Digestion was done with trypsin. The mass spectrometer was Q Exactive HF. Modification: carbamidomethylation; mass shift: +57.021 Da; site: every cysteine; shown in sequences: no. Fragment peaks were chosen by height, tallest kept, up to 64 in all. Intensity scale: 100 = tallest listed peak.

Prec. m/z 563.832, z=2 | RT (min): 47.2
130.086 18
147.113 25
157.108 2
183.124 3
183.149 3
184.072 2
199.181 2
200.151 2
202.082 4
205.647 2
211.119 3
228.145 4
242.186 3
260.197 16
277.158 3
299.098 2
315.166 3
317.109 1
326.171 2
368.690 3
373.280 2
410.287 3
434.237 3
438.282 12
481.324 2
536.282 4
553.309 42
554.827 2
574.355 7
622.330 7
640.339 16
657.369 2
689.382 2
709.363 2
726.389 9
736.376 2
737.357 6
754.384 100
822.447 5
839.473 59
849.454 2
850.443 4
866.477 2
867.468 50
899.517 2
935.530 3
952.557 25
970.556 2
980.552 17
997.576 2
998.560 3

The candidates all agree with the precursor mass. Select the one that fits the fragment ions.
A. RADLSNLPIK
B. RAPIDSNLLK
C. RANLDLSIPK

Option B: RAPIDSNLLK.

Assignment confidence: 0.99
Peak assignments:
  147.113 y1
  260.197 y2
  373.280 y3
  574.355 y5
  689.382 y6
  899.517 y8
  970.556 y9
  228.145 b2
  438.282 b4
  553.309 b5
  277.158 b5++
  640.339 b6
  754.384 b7
  867.468 b8
  434.237 b8++
  980.552 b9
  130.086 y1-NH3
  242.186 y2-H2O
  211.119 b2-NH3
  536.282 b5-NH3
  622.330 b6-H2O
  736.376 b7-H2O
  737.357 b7-NH3
  368.690 b7-H2O++
  849.454 b8-H2O
  850.443 b8-NH3
  200.151 a2
  410.287 a4
  726.389 a7
  839.473 a8
  952.557 a9
  554.827 precursor-H2O++
  184.072 int. SN-H2O
  202.082 int. SN
  299.098 int. DSN-H2O
  315.166 int. SNL
  317.109 int. DSN
  326.171 int. PID